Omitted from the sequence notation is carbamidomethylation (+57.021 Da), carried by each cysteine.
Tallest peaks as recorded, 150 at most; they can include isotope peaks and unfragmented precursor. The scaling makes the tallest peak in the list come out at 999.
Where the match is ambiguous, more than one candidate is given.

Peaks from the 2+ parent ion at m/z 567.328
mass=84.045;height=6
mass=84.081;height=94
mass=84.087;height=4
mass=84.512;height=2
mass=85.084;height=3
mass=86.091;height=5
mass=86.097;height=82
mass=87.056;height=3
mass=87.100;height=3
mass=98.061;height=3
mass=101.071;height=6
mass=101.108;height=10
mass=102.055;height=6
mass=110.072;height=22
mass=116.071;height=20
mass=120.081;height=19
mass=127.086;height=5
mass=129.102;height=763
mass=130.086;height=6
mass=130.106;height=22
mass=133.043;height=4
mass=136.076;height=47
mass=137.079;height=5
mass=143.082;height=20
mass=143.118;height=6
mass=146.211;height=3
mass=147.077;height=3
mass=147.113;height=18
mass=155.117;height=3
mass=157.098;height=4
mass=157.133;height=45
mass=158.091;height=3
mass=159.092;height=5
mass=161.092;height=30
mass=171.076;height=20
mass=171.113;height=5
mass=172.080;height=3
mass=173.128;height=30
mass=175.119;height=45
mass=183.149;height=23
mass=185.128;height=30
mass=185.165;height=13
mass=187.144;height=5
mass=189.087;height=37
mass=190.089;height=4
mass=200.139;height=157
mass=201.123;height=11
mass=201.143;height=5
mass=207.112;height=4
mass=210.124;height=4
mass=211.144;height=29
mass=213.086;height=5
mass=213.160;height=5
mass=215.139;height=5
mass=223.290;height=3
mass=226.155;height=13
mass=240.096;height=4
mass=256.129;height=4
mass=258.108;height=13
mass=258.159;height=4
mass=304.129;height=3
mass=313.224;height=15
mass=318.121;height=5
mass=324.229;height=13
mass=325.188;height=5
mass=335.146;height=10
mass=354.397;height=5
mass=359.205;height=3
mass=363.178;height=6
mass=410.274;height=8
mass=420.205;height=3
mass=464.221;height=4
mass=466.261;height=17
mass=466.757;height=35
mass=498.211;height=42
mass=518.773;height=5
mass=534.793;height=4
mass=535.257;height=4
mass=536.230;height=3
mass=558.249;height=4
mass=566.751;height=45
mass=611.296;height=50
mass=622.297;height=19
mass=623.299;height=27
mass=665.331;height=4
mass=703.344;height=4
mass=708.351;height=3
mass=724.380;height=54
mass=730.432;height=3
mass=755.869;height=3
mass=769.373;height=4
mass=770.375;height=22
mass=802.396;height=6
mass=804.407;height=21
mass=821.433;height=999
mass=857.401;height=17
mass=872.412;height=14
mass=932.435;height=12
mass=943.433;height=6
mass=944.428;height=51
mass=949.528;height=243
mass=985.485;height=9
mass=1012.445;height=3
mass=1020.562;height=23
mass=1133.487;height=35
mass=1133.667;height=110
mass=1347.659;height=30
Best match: LAKPLIYCR, 99%
Mods: only the fixed ones; Formula: C52H88N14O12S; Intensity explained: 56%; Bonds covered: 8 of 8; Observed mass: 1132.641 Da; Residues whose order the peaks leave open: none
Peak annotations: 175.12 -> y1+, 335.15 -> y2+, 498.21 -> y3+, 611.30 -> y4+, 724.38 -> y5+, 821.43 -> y6+, 949.53 -> y7+, 1020.56 -> y8+, 185.13 -> b2+, 313.22 -> b3+, 410.27 -> b4+, 158.09 -> y1-NH3+, 318.12 -> y2-NH3+, 804.41 -> y6-NH3+, 466.76 -> y7-NH3++, 157.13 -> a2+, 183.15 -> internal-PL-CO, 200.14 -> internal-AK, 211.14 -> internal-PL, 226.16 -> internal-KP, 324.23 -> internal-PLI, 84.08 -> Imm-K-NH3, 86.10 -> Imm-L/I, 101.11 -> Imm-K, 133.04 -> Imm-C(cam), 136.08 -> Imm-Y, 85.08 -> Imm-K-NH3 isotope, 87.10 -> Imm-L/I isotope, 137.08 -> Imm-Y isotope, 201.14 -> internal-AK isotope

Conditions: The specimen is from Arabidopsis thaliana. Proximity labeling (TurboID) was used to identify proteins near the glutaredoxin-like protein ROXY9/CEPD in Arabidopsis roots, to understand how CEPDs activate nitrogen starvation response genes through TGA1/TGA4 transcription factors. Roots from UBQ10:HA2-TurboID-ROXY9 lines (cepd quadruple mutant background) and a UBQ10:HA2-TurboID control line, grown under full-nutrition or full-to-low nitrogen transfer regimes, were biotin-labeled in 4 independent experiments. Recorded for this sample: strain: Col-0; material: root; treatment: biotin 150 µM, 1 h; extract: streptavidin pull-down of biotinylated proteins. Proteolysis: trypsin. Run on Q Exactive HF. These are deconvoluted peaks, so an ion of higher charge, the precursor included, can appear at its 1+ m/z.